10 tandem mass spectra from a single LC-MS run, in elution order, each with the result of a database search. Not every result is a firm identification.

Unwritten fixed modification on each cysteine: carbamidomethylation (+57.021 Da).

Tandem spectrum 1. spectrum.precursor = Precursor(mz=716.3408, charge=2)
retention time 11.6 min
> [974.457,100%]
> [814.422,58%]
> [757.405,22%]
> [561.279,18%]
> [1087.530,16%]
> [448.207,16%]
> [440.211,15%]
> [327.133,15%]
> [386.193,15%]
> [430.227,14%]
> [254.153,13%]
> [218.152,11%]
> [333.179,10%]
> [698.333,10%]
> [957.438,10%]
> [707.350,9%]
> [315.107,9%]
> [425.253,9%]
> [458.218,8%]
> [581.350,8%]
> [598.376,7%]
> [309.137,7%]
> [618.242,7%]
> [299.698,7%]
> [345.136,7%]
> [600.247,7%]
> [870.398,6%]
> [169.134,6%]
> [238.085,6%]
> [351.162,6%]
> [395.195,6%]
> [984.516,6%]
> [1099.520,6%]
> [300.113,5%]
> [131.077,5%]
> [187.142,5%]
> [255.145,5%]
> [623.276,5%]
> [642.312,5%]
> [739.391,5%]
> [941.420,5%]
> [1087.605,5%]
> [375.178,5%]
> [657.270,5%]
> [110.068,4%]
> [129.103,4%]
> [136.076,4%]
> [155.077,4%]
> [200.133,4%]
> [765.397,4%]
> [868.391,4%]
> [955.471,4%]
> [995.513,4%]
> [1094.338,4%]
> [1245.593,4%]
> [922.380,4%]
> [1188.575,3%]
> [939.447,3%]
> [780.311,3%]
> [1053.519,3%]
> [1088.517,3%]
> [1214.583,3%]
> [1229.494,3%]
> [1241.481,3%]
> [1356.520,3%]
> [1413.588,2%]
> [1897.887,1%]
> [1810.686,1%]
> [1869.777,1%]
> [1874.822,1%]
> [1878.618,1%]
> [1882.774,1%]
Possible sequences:
* ADGTLCGPVIDDAK, secure
PTMs: only the fixed ones; Theoretical neutral mass: 1430.6711 Da; Error: -2.9 ppm; Intensity explained: 61%; Neutral mass: 1430.667 Da
Annotated peaks: {"218.152": "y2", "315.107": "internal CGP", "327.133": "b4-H2O", "333.179": "y3", "345.136": "b4", "430.227": "a5", "440.211": "b5-H2O", "448.207": "y4", "458.218": "b5", "561.279": "y5", "600.247": "b6-H2O", "618.242": "b6", "657.270": "b7-H2O", "707.350": "precursor-H2O++", "739.391": "y7-H2O", "757.405": "y7", "814.422": "y8", "957.438": "y9-NH3", "974.457": "y9", "1087.530": "y10", "1099.520": "b11", "1188.575": "y11", "1245.593": "y12"}

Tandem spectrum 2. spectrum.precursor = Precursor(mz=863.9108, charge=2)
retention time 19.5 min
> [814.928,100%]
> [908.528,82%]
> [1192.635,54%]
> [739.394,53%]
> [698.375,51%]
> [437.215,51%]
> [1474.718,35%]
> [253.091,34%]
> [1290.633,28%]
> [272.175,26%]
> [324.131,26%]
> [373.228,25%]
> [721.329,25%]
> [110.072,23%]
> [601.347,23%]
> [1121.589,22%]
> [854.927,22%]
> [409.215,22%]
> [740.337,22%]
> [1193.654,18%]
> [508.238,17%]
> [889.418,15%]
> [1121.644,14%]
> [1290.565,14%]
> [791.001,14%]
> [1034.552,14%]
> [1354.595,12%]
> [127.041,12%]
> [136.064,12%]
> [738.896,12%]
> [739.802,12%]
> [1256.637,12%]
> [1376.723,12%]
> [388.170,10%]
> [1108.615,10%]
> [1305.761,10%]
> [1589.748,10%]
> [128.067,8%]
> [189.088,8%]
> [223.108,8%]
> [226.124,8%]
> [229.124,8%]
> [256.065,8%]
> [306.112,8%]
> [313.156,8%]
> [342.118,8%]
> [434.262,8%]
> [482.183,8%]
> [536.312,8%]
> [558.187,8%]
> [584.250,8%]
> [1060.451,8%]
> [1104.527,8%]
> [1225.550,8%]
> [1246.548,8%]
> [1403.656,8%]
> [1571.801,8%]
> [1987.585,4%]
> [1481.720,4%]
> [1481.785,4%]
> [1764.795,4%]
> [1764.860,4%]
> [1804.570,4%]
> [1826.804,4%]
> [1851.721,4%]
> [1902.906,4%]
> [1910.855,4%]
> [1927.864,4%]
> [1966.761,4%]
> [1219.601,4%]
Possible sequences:
* HDAIASGS(+79.97)PLPVETPR, probable
PTMs: phosphorylation on S8; Theoretical neutral mass: 1725.8087 Da; Error: -1.0 ppm; Intensity explained: 55%; Neutral mass: 1725.807 Da
Annotated peaks: {"110.072": "Imm-H", "253.091": "b2", "272.175": "y2", "324.131": "b3", "409.215": "a4", "437.215": "b4", "698.375": "y6", "721.329": "b8-H3PO4", "814.928": "precursor-H3PO4++", "908.528": "y8", "1034.552": "y10-H3PO4", "1121.589": "y11-H3PO4", "1192.635": "y12-H3PO4", "1225.550": "b12", "1256.637": "b13-H3PO4", "1290.633": "y12", "1354.595": "b13", "1376.723": "y14-H3PO4", "1474.718": "y14", "1589.748": "y15"}

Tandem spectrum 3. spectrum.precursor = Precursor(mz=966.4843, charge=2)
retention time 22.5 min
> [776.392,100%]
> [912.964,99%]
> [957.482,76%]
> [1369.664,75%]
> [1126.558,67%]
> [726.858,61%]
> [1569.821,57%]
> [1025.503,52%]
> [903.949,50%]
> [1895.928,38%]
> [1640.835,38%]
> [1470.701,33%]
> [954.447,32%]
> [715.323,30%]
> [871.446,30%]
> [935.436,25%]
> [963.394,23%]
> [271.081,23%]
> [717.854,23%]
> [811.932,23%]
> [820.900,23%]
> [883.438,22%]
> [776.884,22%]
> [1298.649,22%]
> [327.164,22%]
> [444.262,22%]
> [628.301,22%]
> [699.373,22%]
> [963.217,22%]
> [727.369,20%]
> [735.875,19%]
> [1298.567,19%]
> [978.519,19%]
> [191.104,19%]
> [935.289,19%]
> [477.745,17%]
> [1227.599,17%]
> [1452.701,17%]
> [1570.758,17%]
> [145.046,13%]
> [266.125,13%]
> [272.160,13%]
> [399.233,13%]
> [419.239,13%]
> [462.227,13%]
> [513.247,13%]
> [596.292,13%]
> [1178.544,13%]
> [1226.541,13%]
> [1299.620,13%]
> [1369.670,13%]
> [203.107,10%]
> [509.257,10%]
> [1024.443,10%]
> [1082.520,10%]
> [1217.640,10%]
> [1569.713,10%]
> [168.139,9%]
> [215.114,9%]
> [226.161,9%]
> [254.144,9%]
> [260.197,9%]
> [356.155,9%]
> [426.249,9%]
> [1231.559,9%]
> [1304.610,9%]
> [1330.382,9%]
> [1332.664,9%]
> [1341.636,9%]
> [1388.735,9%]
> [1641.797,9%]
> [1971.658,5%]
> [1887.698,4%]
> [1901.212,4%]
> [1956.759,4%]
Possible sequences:
* REIGGDSPAAATTAATVATTA, secure
PTMs: none; Theoretical neutral mass: 1930.9596 Da; Error: -2.9 ppm; Intensity explained: 52%; Neutral mass: 1930.954 Da
Annotated peaks: {"191.104": "y2", "272.160": "internal ATV", "399.233": "b3", "513.247": "b11++", "628.301": "b6", "715.323": "b7", "726.858": "b16-H2O++", "735.875": "b16++", "776.392": "b17-H2O++", "776.884": "b17-NH3++", "820.900": "b18++", "871.446": "b19++", "883.438": "b9", "912.964": "b20-H2O++", "954.447": "b10", "957.482": "precursor-H2O++", "978.519": "y11", "1025.503": "b11", "1126.558": "b12", "1217.640": "y14", "1227.599": "b13", "1298.649": "b14", "1369.670": "b15", "1452.701": "b16-H2O", "1470.701": "b16", "1640.835": "b18"}

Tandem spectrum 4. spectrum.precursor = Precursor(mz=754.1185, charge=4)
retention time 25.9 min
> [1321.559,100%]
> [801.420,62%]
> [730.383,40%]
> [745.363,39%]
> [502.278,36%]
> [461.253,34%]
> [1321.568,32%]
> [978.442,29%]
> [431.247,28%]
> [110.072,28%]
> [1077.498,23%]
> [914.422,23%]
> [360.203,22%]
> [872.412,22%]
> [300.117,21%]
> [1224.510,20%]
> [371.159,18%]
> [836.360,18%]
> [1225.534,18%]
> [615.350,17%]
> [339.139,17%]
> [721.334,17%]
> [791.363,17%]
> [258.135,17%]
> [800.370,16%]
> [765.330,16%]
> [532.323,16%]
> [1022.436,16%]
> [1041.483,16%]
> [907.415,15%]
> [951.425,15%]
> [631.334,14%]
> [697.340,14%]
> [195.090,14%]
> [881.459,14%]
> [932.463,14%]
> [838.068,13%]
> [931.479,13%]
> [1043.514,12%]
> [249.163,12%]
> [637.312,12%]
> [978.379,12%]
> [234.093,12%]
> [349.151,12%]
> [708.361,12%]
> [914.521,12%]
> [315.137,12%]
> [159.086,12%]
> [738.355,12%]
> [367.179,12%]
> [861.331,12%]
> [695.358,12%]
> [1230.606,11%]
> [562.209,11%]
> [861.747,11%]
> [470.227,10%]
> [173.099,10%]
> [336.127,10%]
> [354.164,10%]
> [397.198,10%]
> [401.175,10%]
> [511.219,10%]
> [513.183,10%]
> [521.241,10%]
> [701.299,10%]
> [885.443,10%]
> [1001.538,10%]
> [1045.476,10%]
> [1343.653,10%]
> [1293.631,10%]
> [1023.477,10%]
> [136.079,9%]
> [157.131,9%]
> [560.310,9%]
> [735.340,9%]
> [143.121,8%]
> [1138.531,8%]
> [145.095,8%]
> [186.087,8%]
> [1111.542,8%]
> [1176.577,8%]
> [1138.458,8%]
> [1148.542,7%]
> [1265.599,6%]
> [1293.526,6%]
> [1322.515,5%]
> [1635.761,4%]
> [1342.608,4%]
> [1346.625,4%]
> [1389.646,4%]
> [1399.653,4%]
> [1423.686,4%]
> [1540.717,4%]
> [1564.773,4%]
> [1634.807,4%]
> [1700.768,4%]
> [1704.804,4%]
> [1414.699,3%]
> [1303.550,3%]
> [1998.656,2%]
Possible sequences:
* AM(+15.99)EEREEKPKVPSTDPDGSLADLAAGQR, secure
PTMs: oxidation on M2; Theoretical neutral mass: 3012.4458 Da; Error: -0.3 ppm; Intensity explained: 27%; Neutral mass: 3012.445 Da
Annotated peaks: {"360.203": "y3", "470.227": "internal PDGSL", "502.278": "y5", "615.350": "y6", "708.361": "y21+++", "730.383": "y7", "735.340": "y15-NH3++", "738.355": "b20+++", "800.370": "b22+++", "801.420": "y8", "838.068": "b23+++", "861.747": "b24+++", "872.412": "b15++", "885.443": "y18++", "914.521": "y9", "932.463": "y26+++", "978.442": "b17++", "1001.538": "y10", "1041.483": "b19-H2O++", "1343.653": "b11", "1423.686": "b12-NH3"}

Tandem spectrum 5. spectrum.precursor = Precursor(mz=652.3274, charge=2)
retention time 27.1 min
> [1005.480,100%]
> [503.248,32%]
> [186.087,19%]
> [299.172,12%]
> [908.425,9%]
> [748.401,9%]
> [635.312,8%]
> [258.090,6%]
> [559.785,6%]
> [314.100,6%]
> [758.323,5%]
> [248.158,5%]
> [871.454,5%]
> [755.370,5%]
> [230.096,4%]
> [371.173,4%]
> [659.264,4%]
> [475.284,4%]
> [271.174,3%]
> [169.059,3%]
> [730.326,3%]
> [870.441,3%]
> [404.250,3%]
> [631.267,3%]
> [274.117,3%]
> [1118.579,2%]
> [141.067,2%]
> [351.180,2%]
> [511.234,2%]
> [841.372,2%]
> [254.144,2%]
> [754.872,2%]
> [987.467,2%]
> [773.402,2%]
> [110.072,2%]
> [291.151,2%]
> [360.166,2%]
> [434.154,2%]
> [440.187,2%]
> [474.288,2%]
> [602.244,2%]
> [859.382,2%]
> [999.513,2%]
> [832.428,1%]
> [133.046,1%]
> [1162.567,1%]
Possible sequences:
* ANIPCLCAGVTK, secure
PTMs: only the fixed ones; Theoretical neutral mass: 1302.6424 Da; Error: -1.7 ppm; Intensity explained: 80%; Neutral mass: 1302.640 Da
Annotated peaks: {"169.059": "b2-NH3", "186.087": "b2", "230.096": "internal PC-CO", "248.158": "y2", "258.090": "internal PC", "271.174": "a3", "299.172": "b3", "371.173": "internal IPC", "404.250": "y4", "434.154": "internal CLC", "475.284": "y5", "503.248": "y9++", "559.785": "y10++", "602.244": "internal PCLCA", "635.312": "y6", "659.264": "internal PCLCAG", "748.401": "y7", "908.425": "y8", "987.467": "y9-H2O", "1005.480": "y9", "1118.579": "y10"}

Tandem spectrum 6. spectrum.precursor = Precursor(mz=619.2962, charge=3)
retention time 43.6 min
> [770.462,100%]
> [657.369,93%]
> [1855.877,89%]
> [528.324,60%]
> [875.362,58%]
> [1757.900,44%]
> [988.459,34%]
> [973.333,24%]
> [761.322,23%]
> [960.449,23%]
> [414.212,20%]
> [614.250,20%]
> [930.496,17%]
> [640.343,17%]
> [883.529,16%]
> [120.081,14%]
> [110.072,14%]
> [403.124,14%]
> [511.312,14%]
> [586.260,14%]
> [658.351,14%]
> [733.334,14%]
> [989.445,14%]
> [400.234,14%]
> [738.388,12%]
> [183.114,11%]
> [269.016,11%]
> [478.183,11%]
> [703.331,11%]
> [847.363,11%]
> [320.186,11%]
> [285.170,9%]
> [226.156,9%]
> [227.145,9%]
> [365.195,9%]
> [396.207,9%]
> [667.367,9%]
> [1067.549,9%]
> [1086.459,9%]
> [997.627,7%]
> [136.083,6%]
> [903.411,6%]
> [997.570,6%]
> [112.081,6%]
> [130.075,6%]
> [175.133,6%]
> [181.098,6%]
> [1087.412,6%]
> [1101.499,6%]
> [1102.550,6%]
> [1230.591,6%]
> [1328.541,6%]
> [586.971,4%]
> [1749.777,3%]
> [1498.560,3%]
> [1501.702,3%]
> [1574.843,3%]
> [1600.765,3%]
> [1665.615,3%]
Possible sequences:
* GDSRDT(+79.97)FNLLEQRPK, uncertain
* GDS(+79.97)RDTFNLLEQRPK, uncertain
The fragments leave the site open.
Neutral mass: 1854.867 Da
Annotated peaks, assuming the first: {"120.081": "Imm-F", "528.324": "y4", "614.250": "b6-H3PO4", "640.343": "y5-NH3", "657.369": "y5", "761.322": "b7-H3PO4", "875.362": "b8-H3PO4", "883.529": "y7", "973.333": "b8", "997.570": "y8", "1328.541": "b11"}

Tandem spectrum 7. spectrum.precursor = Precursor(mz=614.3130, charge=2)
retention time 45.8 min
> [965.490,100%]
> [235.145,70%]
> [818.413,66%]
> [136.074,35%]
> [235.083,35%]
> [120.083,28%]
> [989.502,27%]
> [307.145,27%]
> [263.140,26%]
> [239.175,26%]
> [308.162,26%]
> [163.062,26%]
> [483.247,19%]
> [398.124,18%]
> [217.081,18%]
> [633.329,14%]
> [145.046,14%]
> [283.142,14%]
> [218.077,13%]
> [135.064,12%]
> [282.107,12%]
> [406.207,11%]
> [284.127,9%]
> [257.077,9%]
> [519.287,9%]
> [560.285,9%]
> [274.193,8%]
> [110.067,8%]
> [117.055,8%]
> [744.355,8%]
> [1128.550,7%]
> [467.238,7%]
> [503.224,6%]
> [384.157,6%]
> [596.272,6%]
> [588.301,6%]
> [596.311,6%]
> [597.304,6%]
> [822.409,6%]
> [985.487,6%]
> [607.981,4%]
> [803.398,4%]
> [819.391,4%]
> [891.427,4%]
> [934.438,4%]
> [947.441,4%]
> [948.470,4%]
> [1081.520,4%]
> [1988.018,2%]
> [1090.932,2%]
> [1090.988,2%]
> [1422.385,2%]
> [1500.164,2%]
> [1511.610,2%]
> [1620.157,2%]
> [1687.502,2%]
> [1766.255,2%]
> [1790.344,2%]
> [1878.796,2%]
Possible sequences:
* VYFGQNLVCK, secure
PTMs: only the fixed ones; Theoretical neutral mass: 1226.6118 Da; Error: -0.3 ppm; Intensity explained: 53%; Neutral mass: 1226.611 Da
Annotated peaks: {"120.083": "Imm-F", "136.074": "Imm-Y", "235.145": "a2", "263.140": "b2", "307.145": "y2", "406.207": "y3", "467.238": "b4", "483.247": "y8++", "519.287": "y4", "633.329": "y5", "818.413": "y7", "822.409": "b7", "948.470": "y8-NH3", "965.490": "y8", "1081.520": "b9", "1128.550": "y9"}

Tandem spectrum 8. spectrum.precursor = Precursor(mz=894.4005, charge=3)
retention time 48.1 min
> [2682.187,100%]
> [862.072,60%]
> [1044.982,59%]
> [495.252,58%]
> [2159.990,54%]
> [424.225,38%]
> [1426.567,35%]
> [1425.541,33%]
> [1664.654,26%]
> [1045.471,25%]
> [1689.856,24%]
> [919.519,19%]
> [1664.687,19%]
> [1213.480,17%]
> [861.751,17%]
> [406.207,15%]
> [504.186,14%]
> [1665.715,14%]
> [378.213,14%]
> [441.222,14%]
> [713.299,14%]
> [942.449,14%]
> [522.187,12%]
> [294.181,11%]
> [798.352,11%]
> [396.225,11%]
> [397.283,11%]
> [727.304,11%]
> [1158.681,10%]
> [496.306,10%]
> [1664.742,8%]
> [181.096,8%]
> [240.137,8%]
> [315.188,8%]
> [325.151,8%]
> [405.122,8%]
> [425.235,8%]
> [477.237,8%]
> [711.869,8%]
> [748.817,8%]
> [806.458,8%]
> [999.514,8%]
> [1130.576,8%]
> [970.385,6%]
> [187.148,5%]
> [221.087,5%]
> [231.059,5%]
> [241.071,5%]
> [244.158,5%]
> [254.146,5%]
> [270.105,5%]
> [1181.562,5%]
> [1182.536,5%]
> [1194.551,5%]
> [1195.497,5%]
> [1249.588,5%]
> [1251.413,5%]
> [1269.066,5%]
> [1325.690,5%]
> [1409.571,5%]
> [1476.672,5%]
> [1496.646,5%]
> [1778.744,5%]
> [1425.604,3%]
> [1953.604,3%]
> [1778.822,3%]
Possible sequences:
* GS(+79.97)PTVAPTLLPAAPDGGEGDANGDHER, probable
* GSPT(+79.97)VAPTLLPAAPDGGEGDANGDHER, outside chance
The fragments leave the site open.
PTMs: phosphorylation on S2; Theoretical neutral mass: 2680.1766 Da; Error: +1.1 ppm; Intensity explained: 42%; Neutral mass: 2680.180 Da
Annotated peaks, assuming the first: {"325.151": "b4-H3PO4", "405.122": "b4-H2O", "424.225": "b5-H3PO4", "441.222": "y3", "495.252": "b6-H3PO4", "504.186": "b5-H2O", "522.187": "b5", "713.299": "y14++", "727.304": "y6", "748.817": "y15++", "798.352": "y7", "861.751": "precursor-H3PO4+++", "919.519": "b10-H3PO4", "970.385": "y9", "1044.982": "y21++", "1213.480": "y12", "1425.541": "y14", "1664.687": "y17", "2159.990": "y22"}

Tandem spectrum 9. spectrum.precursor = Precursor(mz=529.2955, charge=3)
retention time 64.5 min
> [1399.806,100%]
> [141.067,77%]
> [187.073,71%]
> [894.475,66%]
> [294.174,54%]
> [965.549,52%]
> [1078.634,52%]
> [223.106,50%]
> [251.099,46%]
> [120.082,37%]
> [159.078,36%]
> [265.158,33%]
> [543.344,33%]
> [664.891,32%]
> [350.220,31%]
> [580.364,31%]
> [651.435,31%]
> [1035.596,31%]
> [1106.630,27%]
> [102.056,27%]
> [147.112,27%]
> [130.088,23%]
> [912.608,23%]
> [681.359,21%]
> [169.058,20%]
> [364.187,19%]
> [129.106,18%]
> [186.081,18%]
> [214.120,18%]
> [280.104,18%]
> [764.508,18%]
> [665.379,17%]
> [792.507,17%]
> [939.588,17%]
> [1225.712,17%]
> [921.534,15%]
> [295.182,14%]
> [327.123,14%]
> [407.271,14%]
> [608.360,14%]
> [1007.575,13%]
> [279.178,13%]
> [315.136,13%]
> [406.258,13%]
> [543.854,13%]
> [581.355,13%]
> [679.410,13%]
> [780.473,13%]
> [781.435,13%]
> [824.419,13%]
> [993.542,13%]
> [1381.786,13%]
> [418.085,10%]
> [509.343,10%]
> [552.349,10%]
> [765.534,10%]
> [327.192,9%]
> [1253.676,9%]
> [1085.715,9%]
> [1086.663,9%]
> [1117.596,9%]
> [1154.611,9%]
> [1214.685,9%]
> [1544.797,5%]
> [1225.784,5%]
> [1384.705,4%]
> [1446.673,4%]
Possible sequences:
* GEANEPLRVNVLFK, probable
PTMs: none; Theoretical neutral mass: 1584.8624 Da; Error: +1.4 ppm; Intensity explained: 28%; Neutral mass: 1584.865 Da
Annotated peaks: {"102.056": "Imm-E", "120.082": "Imm-F", "130.088": "y1-NH3", "147.112": "y1", "159.078": "a2", "169.058": "b2-H2O", "187.073": "b2", "407.271": "y3", "543.344": "y9++", "664.891": "y11++", "1381.786": "y12-H2O", "1399.806": "y12"}

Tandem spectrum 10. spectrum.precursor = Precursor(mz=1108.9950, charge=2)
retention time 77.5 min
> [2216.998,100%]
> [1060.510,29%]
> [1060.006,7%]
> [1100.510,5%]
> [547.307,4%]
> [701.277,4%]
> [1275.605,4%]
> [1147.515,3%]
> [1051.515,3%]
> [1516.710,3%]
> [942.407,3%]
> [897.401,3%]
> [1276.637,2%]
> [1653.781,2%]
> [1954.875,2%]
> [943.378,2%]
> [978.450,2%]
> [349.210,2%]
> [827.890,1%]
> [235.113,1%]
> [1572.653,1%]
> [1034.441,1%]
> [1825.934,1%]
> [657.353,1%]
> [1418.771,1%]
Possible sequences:
* FDWDHPVHLQPMS(+79.97)PTTTK, secure
PTMs: phosphorylation on S13; Theoretical neutral mass: 2215.9762 Da; Error: -0.3 ppm; Intensity explained: 20%; Neutral mass: 2215.975 Da
Annotated peaks: {"349.210": "y3", "547.307": "y5", "701.277": "b5", "897.401": "b7", "942.407": "y8", "1034.441": "b8", "1060.006": "precursor-H3PO4++", "1147.515": "b9", "1275.605": "b10", "1418.771": "y13-H3PO4", "1516.710": "y13", "1653.781": "y14", "1954.875": "y16"}

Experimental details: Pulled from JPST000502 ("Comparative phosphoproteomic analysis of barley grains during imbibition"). Recorded for this sample: organism: Hordeum vulgare; strain: Golden Promise; material: embryo; extract: phosphopeptide enrichment (HAMMOC, titania). Peptides were produced with trypsin as the protease. MS/MS acquired on TripleTOF 5600.